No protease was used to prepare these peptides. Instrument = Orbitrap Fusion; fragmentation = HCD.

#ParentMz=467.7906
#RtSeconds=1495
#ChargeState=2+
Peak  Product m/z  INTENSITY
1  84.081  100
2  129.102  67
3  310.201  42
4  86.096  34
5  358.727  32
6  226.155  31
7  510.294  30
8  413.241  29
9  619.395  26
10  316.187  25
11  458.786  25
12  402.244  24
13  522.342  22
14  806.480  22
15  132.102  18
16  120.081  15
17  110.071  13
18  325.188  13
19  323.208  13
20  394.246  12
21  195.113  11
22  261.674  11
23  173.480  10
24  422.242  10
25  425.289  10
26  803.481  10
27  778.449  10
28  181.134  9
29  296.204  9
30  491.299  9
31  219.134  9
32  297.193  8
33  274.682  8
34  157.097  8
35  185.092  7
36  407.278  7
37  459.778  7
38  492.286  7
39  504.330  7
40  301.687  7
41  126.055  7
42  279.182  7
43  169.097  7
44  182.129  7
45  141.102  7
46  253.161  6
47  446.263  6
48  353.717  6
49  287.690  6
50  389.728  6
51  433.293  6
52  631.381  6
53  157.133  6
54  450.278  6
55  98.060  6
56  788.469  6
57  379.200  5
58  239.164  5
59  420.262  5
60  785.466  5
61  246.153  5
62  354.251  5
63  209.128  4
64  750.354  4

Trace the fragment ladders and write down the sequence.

A precursor at m/z 467.7906 with charge 2+ means a neutral mass of 933.567 Da.

y ladder as read from the C-terminus, with water plus a proton (19.018) as the base:
y1 132.102: +113.084 = L/I
y2 219.134: +87.032 = S
y3 316.187: +97.053 = P
y4 413.241: +97.054 = P
y5 510.294: +97.053 = P
y? 806.480: +296.186 = a gap, left open
Delta mass, final y ion to intact peptide (MH+): 128.09 = K

b ladder from the N-terminus, baseline proton = 1.007:
b2 226.155: +225.148 = perhaps K + P (order unknown)
b3 354.251: +128.096 = K
b4 425.289: +71.038 = A
b5 522.342: +97.053 = P
b6 619.395: +97.053 = P
b8 803.481: +184.086 = perhaps P + S (order unknown)
Delta (MH+ - H2O - last b): 113.08 = L/I

Given the precursor mass, the b ion at 226.155 and the y ion at 806.480 break bonds that are 97.05 apart: P

Match: KPKAPPPSL, calculated mass 933.565 Da. Note that the steps do not separate L from I.

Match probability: 0.99
Identified fragments: 84.081 immonium K-NH3 | 86.096 immonium L/I | 132.102 y1 | 141.102 int. AP-CO | 157.097 int. PS-CO | 169.097 int. AP | 185.092 int. PS | 195.113 int. PP | 209.128 b2-NH3 | 219.134 y2 | 226.155 b2 | 253.161 b5-NH3++ | 261.674 b5++ | 297.193 int. PKA | 301.687 b6-NH3++ | 310.201 b6++ | 316.187 y3 | 354.251 b3 | 358.727 b7++ | 379.200 int. PPPS | 394.246 int. PKAP | 402.244 b8++ | 407.278 b4-H2O | 413.241 y4 | 425.289 b4 | 458.786 p-H2O++ | 491.299 int. PKAPP | 492.286 y5-H2O | 504.330 b5-H2O | 510.294 y5 | 522.342 b5 | 619.395 b6 | 785.466 b8-H2O | 788.469 y8-H2O | 803.481 b8 | 806.480 y8